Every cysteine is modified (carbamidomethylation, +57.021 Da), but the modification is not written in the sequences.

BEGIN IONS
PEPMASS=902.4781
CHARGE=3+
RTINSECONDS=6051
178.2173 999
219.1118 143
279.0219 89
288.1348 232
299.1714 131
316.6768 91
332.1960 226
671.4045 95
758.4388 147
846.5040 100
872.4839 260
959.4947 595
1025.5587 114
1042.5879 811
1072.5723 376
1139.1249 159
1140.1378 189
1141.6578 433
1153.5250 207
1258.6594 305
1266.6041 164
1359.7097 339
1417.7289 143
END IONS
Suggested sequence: GTTEEMK[GG]YVLGQLVGLNSPNSILK, probability 90%
Monoisotopic mass: 2704.4106 Da
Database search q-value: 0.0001
From protein: Dual specificity protein kinase TTK (TTK, P33981)
Organism: Homo sapiens
Peak identities:
- 1042.5879: y10+
- 1141.6578: y11+
- 872.4839: y8+
- 1153.5250: b9+
- 1266.6041: b10+
- 758.4388: y7+
- 299.1714: int LGQ
- 1025.5587: y10-NH3+
- 671.4045: y6+

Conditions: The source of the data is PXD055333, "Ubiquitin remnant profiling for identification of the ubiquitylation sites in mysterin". Species: Homo sapiens. Recorded for this sample: strain: HEK293T; material: cells; genotype: mysterin RING finger mutant (H4014N) overexpression; extract: K-ε-GG ubiquitin remnant peptide enrichment. The digesting enzyme was trypsin. The mass spectrometer used was Orbitrap Fusion Lumos, with HCD as the fragmentation method.